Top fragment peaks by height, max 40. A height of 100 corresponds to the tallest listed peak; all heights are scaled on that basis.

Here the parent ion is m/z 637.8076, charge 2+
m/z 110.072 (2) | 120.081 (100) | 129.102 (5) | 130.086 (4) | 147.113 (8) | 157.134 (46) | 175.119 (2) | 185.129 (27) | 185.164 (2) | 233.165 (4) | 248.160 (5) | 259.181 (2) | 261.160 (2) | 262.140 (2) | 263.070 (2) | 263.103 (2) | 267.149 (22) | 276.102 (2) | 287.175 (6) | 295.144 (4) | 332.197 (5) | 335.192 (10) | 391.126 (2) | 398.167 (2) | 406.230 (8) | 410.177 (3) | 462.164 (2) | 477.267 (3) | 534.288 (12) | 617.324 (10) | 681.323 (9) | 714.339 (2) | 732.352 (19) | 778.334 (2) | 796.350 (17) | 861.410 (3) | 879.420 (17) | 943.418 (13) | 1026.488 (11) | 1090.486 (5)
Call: ALFFDM[Oxidation]GAASTK - confident, 99%
Theoretical neutral mass: 1273.6013 Da; Mass error: -0.5 ppm; Cleavages seen: 10 of 11; Cleavage: one end was not made by the enzyme; Order not shown by the fragments: A1-L2
Ion assignments: 147.113 (y_1); 248.160 (y_2); 335.192 (y_3); 406.230 (y_4); 477.267 (y_5); 534.288 (y_6); 681.323 (y_7); 796.350 (y_8); 943.418 (y_9); 1090.486 (y_10); 185.129 (b_2); 332.197 (b_3); 129.102 (y_1-H2O); 130.086 (y_1-NH3); 617.324 (y_7-CH4SO); 732.352 (y_8-CH4SO); 778.334 (y_8-H2O); 879.420 (y_9-CH4SO); 1026.488 (y_10-CH4SO); 157.134 (a_2); 233.165 (internal LF-CO); 261.160 (internal LF); 263.070 (internal DM[Oxidation]); 263.103 (internal FD); 267.149 (internal FF-CO); 276.102 (internal M[Oxidation]GA); 295.144 (internal FF); 391.126 (internal DM[Oxidation]GA); 120.081 (immonium F)

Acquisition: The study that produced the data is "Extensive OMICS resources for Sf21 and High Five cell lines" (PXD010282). Organisms in this study: Spodoptera frugiperda and Trichoplusia ni. Proteolysis was carried out with trypsin. Note that fragments of known charge are reported as if singly charged.